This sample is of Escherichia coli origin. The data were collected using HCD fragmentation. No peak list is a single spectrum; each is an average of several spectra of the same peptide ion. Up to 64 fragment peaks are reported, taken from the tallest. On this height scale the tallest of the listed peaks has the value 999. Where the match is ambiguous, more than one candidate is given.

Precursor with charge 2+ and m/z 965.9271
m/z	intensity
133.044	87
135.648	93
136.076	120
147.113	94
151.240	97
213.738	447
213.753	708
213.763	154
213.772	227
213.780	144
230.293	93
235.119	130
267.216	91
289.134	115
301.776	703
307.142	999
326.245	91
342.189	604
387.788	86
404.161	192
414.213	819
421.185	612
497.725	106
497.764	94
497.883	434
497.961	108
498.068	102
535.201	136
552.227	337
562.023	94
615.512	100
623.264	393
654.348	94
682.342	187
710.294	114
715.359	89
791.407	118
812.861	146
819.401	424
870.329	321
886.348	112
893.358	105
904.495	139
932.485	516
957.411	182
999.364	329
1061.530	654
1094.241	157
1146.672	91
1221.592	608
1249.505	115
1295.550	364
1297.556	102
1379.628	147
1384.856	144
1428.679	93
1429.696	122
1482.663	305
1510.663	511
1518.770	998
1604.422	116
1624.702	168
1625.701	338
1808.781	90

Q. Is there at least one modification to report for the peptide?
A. Yes. Modification list: carbamidomethylation on C11 and carbamidomethylation on C16.

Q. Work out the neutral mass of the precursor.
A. 1929.840 Da, where the mass equals 2 times (m/z − 1.00728).

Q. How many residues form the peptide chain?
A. It has 17 residues.

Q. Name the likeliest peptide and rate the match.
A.
  GAGRPGWHIEC[Carbamidomethyl]SAMNC[Carbamidomethyl]K (prob. 99%)

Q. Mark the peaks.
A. 133.04: imm(C(cam)), 147.11: y1, 289.13: y2-18, 307.14: y2, 342.19: b4, 404.16: y3-17, 421.19: y3, 535.20: y4-17, 552.23: y4, 623.26: y5, 654.35: a7, 682.34: b7, 710.29: y6, 791.41: a8, 812.86: b15^2, 819.40: b8, 870.33: y7, 904.50: a9, 932.49: b9, 957.41: precursor-17^2, 999.36: y8, 1061.53: b10, 1249.51: y10, 1379.63: b13, 1482.66: a14, 1510.66: b14, 1624.70: b15